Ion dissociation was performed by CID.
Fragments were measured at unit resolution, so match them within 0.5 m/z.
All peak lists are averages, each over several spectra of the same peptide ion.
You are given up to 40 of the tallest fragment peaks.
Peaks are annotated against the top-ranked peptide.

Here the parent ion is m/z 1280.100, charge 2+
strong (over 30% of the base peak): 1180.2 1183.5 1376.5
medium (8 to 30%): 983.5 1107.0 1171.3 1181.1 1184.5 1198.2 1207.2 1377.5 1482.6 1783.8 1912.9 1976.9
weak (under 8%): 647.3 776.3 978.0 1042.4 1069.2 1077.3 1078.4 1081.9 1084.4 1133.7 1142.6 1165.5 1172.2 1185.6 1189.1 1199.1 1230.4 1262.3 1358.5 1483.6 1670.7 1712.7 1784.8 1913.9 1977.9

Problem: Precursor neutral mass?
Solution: 2558.185 Da, from (m/z − 1.00728) × 2.

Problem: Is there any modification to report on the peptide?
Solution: Yes, modified as follows: carbamidomethylation on C10.

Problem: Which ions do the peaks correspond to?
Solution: 647.3 -> y_5 | 776.3 -> y_6 +E | 1077.3 -> y_9 +STL | 1376.5 -> y_12 +PSD | 1976.9 -> y_17 | 1081.9 -> y_19^2 +SV | 1180.2 -> y_21^2 +PV | 1084.4 -> b_10 | 1183.5 -> b_11 +V | 1482.6 -> b_14 +PSD | 1670.7 -> b_16 +ST | 1783.8 -> b_17 +L | 1912.9 -> b_18 +E | 1142.6 -> b_21^2 +LEE | 1207.2 -> b_22^2 +E | 1358.5 -> y_12-18 | 1165.5 -> b_11-18 | 1198.2 -> b_22-18^2 | 1078.4 -> y_9 iso1 | 1184.5 -> b_11 iso1 | 1377.5 -> y_12 iso1 | 1483.6 -> b_14 iso1 | 1784.8 -> b_17 iso1 | 1913.9 -> b_18 iso1 | 1977.9 -> y_17 iso1

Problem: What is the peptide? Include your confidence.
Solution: TVPVSVGFHC(cam)VPSDSTLELEEEQ
Match confidence: secure, 99%

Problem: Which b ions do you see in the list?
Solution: b10, b11, b14, b16, b17, b18, b21 and b22.

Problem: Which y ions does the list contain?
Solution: y5, y6, y9, y12, y17, y19 and y21.

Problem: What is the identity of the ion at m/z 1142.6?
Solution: The peak at m/z 1142.6 is b_21^2: the first 21 residues (TVPVSVGFHCVPSDSTLELEE), charge 2+.